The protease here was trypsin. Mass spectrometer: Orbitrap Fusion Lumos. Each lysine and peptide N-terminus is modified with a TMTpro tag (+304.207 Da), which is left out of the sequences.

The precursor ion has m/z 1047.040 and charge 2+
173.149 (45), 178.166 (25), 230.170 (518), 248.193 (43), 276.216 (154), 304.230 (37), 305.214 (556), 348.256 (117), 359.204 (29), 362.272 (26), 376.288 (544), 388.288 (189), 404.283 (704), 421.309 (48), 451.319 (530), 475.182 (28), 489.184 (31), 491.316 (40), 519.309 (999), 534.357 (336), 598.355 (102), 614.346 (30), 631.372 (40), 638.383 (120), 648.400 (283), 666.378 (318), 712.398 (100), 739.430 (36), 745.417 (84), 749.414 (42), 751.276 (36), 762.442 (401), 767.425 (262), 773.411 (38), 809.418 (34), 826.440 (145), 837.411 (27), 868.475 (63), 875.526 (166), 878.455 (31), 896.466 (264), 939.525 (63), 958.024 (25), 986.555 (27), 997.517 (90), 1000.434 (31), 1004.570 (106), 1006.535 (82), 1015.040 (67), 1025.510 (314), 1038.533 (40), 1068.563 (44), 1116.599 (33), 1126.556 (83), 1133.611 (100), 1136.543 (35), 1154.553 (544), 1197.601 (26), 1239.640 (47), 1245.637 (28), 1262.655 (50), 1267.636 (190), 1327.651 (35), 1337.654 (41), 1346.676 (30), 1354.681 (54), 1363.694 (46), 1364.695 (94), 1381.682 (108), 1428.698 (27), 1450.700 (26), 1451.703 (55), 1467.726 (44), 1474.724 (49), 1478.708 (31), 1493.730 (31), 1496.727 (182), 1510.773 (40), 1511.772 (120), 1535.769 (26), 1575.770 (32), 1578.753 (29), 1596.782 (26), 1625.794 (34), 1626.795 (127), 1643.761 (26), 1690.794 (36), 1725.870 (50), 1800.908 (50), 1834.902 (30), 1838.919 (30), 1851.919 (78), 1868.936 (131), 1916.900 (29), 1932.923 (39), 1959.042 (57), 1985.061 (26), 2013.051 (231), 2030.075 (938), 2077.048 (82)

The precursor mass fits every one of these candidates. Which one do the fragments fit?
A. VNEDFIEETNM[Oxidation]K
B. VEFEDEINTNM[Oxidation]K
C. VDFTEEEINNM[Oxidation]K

The peptide is VDFTEEEINNM[Oxidation]K (C).

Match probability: 99%
Labelled peaks:
ion	m/z
y1	451.319
y2	598.355
y3	712.398
y4	826.440
y5	939.525
y6	1068.563
y7	1197.601
b1	404.283
b2	519.309
b3	666.378
b4	767.425
b5	896.466
b6	1025.510
b7	1154.553
b8	1267.636
b9	1381.682
y2-CH4SO	534.357
y3-CH4SO	648.400
y4-CH4SO	762.442
y4-NH3	809.418
y5-CH4SO	875.526
y6-CH4SO	1004.570
y7-CH4SO	1133.611
y8-CH4SO	1262.655
y9-CH4SO	1363.694
y10-CH4SO	1510.773
y11-CH4SO	1625.794
b4-H2O	749.414
b5-H2O	878.455
b7-H2O	1136.543
b10-NH3	1478.708
b11-CH4SO	1578.753
a1	376.288
a2	491.316
a3	638.383
a4	739.430
a5	868.475
a6	997.517
a7	1126.556
a8	1239.640
prec-CH4SO++	1015.040
prec-NH3++	1038.533
int(TEEE)	489.184
tag ion	305.214